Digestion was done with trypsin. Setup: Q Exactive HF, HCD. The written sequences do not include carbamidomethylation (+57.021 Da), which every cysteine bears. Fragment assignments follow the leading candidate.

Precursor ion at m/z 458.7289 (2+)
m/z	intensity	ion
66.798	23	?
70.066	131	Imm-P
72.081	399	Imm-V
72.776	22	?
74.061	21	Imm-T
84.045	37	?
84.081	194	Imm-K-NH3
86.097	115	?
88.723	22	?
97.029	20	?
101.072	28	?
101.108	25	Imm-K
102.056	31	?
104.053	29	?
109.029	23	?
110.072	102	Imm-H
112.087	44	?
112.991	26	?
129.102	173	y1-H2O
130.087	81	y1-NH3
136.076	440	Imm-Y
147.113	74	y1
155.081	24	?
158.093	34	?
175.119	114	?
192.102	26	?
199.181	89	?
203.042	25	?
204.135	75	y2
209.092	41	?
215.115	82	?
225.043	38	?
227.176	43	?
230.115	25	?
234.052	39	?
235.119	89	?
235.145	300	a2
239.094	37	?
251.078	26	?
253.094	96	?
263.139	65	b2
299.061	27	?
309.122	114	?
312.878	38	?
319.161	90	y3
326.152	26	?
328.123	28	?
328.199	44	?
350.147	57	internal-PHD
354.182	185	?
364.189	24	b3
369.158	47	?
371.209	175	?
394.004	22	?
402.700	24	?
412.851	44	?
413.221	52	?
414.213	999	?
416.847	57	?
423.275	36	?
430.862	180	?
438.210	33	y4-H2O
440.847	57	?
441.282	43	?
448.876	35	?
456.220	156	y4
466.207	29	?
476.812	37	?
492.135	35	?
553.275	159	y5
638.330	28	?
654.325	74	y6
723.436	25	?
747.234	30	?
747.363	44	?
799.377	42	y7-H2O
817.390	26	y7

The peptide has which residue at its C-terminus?
Lysine, written K.

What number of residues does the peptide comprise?
8 residues long.

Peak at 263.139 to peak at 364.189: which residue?
The spacing of 101.050 matches threonine (T), whose residue mass is 101.048.

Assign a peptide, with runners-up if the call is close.
VYTPHDGK [almost certain, 99%]

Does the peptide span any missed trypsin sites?
No site was missed.

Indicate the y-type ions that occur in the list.
y1, y2, y3, y4, y5, y6 and y7.

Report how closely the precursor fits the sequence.
Calculation gives m/z 458.7298, hence an error of -1.9 ppm.

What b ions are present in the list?
b2 and b3.